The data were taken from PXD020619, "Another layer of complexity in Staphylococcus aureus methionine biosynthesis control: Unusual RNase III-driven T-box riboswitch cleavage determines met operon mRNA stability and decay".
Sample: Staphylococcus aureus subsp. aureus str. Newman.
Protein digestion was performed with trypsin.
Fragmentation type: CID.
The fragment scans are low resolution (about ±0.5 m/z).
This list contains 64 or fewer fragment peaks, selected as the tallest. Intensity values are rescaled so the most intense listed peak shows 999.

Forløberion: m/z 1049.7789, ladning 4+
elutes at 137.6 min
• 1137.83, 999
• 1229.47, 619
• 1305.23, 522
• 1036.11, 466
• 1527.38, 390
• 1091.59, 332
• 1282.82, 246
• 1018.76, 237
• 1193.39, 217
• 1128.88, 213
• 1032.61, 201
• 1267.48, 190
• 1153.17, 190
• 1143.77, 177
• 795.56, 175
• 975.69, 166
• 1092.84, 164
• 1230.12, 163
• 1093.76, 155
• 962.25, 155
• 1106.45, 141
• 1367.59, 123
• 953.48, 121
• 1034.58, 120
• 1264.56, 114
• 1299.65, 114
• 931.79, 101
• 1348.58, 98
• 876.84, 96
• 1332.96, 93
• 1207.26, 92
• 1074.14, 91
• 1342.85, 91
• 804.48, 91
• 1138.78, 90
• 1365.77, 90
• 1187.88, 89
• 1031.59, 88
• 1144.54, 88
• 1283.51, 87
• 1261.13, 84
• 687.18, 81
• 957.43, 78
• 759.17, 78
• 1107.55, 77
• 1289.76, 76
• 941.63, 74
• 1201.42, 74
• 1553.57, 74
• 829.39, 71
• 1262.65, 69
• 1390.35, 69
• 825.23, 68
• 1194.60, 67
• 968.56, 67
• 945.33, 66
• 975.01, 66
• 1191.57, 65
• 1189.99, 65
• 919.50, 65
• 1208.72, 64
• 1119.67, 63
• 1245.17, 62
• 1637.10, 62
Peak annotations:
y8	975.69
y10 +PA	1143.77
y15	1637.10
y19++	1032.61
y21++ +PI	1137.83
y21+++	759.17
y24++ +DFQ	1332.96
y25++ +D	1390.35
y28++ +PDN	1553.57
y28+++	1036.11
y33+++	1229.47
y35+++ +NI	1305.23
b10	1091.59
b17++	962.25
b28++	1527.38
b28+++	1018.76
b33+++	1207.26
y7-NH3 or b8-NH3	795.56
Likeliest peptide: VAINIDDAR[+10.0083]IPDNDDFQPIDQAIHLDGAPAYFSNLPVK[+8.0142]
Reliability: fairly confident
Runners-up: none
Calculated mass: 4195.0981 Da
Cleavages seen: 11 of 37
Precursor neutral mass: 4195.086 Da
Residues the ladder does not order: V1-I3, N4-I5, D6-I10, P11-N13, D15-Q17, P18-I19, D20-I23, H24-A28, P29-A30, Y31-S33, N34-K38